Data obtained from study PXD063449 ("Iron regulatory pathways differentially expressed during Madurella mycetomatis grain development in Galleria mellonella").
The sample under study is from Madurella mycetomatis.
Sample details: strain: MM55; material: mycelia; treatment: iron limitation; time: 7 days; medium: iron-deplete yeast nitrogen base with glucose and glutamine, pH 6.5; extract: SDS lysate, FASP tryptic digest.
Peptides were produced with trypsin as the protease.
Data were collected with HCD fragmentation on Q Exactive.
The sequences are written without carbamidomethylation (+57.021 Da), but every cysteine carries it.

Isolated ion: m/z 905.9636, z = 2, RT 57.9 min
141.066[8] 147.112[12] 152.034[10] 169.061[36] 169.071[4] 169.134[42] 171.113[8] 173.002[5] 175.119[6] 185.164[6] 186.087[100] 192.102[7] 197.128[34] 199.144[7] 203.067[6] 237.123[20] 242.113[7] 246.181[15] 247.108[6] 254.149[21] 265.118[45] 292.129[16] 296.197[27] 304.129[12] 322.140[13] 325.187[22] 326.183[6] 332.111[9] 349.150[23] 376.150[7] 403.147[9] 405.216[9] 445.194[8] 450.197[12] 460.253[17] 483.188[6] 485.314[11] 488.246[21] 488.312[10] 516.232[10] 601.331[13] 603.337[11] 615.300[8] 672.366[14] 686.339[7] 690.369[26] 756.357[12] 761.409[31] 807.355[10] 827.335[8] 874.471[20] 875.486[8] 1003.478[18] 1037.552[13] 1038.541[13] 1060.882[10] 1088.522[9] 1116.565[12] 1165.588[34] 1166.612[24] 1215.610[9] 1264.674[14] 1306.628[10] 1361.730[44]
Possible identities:
1) GQYTPVGAYLASDEIVK: 0.99
Modified residues: none
Chemical formula: C82H127N19O27
Calculated monoisotopic mass: 1809.9149 Da
Share of listed intensity explained: 61%
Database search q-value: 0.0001
Protein: Pyruvate carboxylase (MMYC01_202948, A0A175WCZ7)
Organism: Madurella mycetomatis
Neutral mass: 1809.913 Da
Assignments: 147.112: y1 | 246.181: y2 | 488.312: y4 | 603.337: y5 | 690.369: y6 | 761.409: y7 | 1037.552: y9 | 1264.674: y12 | 1361.730: y13 | 186.087: b2 | 349.150: b3 | 450.197: b4 | 169.061: b2-NH3 | 756.357: b8-H2O | 169.134: int. PV-CO | 197.128: int. PV | 203.067: int. SD | 237.123: int. YT-CO | 247.108: int. YT-H2O | 254.149: int. PVG | 265.118: int. YT | 292.129: int. QY | 325.187: int. PVGA | 332.111: int. SDE | 403.147: int. ASDE | 445.194: int. SDEI | 488.246: int. PVGAY | 601.331: int. PVGAYL